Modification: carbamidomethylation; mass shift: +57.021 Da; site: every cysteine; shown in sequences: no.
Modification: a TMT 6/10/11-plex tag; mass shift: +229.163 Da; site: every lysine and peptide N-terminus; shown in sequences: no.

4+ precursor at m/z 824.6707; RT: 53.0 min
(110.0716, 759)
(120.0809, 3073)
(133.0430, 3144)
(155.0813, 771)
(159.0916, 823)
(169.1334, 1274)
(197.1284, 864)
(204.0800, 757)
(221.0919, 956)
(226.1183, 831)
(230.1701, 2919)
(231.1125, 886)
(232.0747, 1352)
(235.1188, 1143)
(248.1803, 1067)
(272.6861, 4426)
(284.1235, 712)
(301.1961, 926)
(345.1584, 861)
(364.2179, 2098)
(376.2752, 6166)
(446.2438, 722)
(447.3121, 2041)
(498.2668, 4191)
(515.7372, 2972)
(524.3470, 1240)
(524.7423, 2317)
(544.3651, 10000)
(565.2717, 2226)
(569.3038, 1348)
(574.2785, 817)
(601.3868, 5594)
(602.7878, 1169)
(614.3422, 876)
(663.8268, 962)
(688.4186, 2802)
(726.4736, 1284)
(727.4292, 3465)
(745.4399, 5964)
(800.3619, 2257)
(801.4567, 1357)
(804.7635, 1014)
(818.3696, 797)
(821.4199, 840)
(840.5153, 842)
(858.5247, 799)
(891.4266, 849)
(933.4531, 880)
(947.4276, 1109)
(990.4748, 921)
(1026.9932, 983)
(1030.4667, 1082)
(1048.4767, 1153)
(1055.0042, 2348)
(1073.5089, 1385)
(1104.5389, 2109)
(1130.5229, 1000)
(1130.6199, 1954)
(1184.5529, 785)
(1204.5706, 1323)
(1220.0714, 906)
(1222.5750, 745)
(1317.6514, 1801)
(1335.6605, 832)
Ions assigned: nothing assigned
Best hit: none found
Neutral mass: 3294.654 Da

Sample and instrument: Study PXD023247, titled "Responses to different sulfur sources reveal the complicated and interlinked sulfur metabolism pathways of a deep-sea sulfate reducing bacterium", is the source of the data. The sample material stems from Oceanidesulfovibrio marinus. Experimental condition: run type: fraction series; strain: CS1; material: cells. The proteins underwent trypsin digestion. Peptides were fragmented with HCD and the spectra were recorded on Q Exactive Plus.